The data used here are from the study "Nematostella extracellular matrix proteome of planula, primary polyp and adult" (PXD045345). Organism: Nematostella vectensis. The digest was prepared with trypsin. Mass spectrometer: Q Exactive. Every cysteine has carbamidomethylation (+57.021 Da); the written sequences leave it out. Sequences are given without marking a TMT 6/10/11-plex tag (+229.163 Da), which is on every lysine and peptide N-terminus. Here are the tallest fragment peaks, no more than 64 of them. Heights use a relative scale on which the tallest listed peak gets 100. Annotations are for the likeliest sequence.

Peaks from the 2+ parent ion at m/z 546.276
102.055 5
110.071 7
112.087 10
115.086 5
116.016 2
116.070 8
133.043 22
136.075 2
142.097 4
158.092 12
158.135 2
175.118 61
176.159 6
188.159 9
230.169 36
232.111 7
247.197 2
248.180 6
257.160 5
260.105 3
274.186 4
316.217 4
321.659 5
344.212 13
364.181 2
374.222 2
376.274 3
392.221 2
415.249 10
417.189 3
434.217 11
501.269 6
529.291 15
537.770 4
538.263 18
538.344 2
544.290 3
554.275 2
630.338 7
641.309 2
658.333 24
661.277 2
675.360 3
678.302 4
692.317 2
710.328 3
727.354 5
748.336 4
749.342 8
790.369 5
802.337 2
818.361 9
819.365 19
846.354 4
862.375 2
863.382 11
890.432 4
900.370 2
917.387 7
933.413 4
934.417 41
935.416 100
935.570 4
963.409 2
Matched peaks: 102.06 E immonium, 112.09 R-17 immonium, 133.04 C(cam) immonium, 158.09 y1-17, 175.12 y1, 230.17 intact tag, 257.16 y2-17, 274.19 y2, 316.22 a1, 344.21 b1, 415.25 b2, 417.19 y3-17, 434.22 y3, 529.29 b3, 630.34 a4, 641.31 b4-17, 658.33 b4, 748.34 y6, 790.37 a5, 818.36 b5
Plausible peptides:
* NANECVR (prob. 99%)
Calculated monoisotopic mass: 1090.5392 Da | Intensity explained: 43% | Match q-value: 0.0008 | Source protein: Laminin subunit gamma-1 (NEMVEDRAFT_v1g119462, A7SIF3) | Protein positions: 317-323